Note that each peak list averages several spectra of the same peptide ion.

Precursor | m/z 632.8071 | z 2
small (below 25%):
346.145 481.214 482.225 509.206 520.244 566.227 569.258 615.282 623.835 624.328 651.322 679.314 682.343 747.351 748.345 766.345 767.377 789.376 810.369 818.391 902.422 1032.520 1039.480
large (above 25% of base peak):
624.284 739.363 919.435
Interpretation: QPHYGISSYGR
Reliability: high, 99%
Next best: none found
PTMs: none
Monoisotopic mass: 1263.5996 Da
Cleavages seen: 6 of 10
Residues the ladder does not order: Q1-P2, S8-R11
Fragment annotation:
ion	m/z
b3-NH3+	346.145
y4+	482.225
b4-NH3+	509.206
y9++	520.244
b5-NH3+	566.227
y5+	569.258
precursor-NH3++	624.284
b6-NH3+	679.314
y6+	682.343
y7+	739.363
b7-NH3+	766.345
y8+	902.422
y9+	1039.480

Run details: Sample organism: Zea mays. Spectra were acquired by CID fragmentation.